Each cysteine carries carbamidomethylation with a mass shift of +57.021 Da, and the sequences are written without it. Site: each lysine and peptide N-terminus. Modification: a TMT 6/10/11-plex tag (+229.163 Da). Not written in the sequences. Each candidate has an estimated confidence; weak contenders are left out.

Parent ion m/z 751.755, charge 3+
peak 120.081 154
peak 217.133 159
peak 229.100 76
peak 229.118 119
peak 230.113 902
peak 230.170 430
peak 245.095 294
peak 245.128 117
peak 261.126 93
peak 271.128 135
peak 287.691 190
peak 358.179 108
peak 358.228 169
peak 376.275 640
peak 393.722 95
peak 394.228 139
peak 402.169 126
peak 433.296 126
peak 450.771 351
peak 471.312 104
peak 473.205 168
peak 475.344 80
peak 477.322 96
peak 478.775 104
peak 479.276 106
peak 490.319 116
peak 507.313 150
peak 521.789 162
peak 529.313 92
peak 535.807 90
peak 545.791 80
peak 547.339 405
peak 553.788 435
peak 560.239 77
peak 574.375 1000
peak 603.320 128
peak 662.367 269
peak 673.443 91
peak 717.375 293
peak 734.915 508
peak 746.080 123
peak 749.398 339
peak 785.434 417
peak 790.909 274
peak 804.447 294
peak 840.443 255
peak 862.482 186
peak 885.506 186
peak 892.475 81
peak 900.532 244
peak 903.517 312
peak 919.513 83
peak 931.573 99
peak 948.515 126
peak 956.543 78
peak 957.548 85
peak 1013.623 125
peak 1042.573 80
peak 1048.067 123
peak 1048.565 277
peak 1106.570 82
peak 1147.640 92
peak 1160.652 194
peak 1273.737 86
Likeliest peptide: QLAQDLGVEVEFVPTK plus a sodium ion in place of a proton (+21.982 Da), site not determined
Conf.: toss-up, 40%
Peak identities:
y1	376.275
y2	477.322
y3	574.375
y3++	287.691
y4	673.443
y11++	734.915
y15++	948.515
b1	358.228
b2	471.312
b5	785.434
precursor-NH3+++	746.080
imm F	120.081
intact tag	230.170

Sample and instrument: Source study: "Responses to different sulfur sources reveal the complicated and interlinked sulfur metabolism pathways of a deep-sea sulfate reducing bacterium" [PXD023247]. The material is from Oceanidesulfovibrio marinus. Sample conditions: run type: fraction series; strain: CS1; material: cells. Protease for the digest: trypsin. Instrument and fragmentation method: Q Exactive Plus, HCD.